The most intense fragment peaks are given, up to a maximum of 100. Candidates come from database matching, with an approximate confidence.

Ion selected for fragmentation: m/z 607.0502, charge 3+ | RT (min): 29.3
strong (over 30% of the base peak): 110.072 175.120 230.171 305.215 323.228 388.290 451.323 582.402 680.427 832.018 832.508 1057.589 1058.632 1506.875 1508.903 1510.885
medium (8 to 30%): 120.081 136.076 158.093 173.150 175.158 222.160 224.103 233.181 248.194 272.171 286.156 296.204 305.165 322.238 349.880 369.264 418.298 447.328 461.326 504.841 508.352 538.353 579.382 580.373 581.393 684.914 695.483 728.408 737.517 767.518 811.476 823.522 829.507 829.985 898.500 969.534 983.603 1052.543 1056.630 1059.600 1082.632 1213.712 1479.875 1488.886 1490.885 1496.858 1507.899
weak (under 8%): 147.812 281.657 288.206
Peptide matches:
- [TMTpro]-K[TMTpro]LASMTQK[TMTpro]: secure, 99%
Mods: a TMTpro tag on the N-terminus, a TMTpro tag on K1 and a TMTpro tag on K8; Explained intensity: 23%; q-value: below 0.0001; Observed mass: 1818.129 Da; Order taken from the database: none
Peaks accounted for:
305.215 → intact tag
369.264 → b1++
451.323 → y1
461.326 → b3++
504.841 → b4++
579.382 → y2
680.427 → y3
684.914 → b7++
737.517 → b1
811.476 → y4
898.500 → y5
969.534 → y6
1082.632 → y7

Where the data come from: In terms of species, the sample is from Mus musculus. Digestion was done with trypsin. Measurements were performed with Orbitrap Fusion Lumos as the instrument.